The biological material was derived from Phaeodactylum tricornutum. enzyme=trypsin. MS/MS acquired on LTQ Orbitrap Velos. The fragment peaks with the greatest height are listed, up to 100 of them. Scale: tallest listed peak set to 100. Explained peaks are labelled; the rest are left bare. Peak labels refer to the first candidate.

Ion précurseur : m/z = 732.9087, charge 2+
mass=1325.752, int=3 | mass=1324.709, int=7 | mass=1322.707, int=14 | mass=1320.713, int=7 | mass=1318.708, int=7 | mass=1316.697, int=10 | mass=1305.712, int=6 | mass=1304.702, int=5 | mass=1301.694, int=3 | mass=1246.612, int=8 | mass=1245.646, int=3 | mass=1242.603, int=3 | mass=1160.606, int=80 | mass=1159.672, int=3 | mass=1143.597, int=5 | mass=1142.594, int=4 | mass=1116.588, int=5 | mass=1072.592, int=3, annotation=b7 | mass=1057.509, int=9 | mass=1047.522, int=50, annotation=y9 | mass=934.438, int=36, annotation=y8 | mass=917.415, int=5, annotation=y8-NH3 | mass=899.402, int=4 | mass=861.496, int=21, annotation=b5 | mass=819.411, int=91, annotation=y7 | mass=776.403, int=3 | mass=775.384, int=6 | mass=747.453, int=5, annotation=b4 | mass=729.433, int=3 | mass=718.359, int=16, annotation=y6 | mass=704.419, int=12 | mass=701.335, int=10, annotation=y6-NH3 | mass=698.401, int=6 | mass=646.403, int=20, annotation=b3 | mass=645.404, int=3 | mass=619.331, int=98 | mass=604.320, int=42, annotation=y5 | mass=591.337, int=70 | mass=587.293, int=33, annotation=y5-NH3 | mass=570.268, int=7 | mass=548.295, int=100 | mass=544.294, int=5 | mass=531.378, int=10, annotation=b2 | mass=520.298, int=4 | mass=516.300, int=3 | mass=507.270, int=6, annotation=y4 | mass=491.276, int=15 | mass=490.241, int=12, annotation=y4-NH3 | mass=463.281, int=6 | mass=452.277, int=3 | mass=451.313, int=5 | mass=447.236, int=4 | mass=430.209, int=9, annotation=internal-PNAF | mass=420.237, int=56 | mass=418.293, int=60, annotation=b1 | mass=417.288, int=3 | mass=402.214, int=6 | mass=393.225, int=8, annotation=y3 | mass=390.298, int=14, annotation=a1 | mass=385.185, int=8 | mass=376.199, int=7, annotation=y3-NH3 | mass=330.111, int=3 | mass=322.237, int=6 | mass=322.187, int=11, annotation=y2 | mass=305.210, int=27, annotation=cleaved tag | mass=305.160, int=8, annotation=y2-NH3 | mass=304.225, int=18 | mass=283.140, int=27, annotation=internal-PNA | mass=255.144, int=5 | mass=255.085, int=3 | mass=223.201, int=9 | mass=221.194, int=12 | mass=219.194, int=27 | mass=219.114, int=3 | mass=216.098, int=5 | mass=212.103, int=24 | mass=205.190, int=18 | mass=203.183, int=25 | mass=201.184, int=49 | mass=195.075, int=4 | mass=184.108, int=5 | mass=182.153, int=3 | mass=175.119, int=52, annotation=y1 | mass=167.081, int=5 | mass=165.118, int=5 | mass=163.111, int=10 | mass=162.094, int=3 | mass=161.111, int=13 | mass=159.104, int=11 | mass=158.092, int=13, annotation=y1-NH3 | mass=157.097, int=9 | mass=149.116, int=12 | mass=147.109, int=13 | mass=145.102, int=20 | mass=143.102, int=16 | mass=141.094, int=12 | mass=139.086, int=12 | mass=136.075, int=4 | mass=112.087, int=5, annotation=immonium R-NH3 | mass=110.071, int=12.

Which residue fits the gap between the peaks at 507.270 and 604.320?
The gap is 97.050, which matches proline (P), residue mass 97.053.

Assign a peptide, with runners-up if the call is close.
#1 (itraq8)-LLDTNPNAFR	99%